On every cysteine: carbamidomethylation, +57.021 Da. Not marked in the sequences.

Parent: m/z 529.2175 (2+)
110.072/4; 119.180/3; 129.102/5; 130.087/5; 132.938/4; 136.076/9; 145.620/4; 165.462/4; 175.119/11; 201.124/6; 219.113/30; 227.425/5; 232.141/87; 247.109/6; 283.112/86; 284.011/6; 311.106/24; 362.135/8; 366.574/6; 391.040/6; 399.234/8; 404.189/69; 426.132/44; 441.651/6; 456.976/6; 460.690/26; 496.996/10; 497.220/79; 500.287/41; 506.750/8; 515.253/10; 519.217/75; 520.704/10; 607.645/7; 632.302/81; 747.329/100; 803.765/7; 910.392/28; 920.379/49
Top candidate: M[Oxidation]YDLDGDGR [secure]
Molecular formula: C42H64N12O18S
Precursor error: +2.1 ppm
Explained intensity: 73%
Bonds covered: 7 of 8
Residues whose order the peaks leave open: G6-D7
What each peak is: y_1 175.12, y_2 232.14, y_4 404.19, y_5 519.22, y_6 632.30, y_7 747.33, y_8 910.39, b_2 311.11, b_3 426.13, b_2-64 247.11, b_3-64 362.14, a_2 283.11, p-64^2+ 497.22, p-17^2+ 520.70, imm. Y 136.08

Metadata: Biological source: Homo sapiens. Peptide fragmentation: HCD.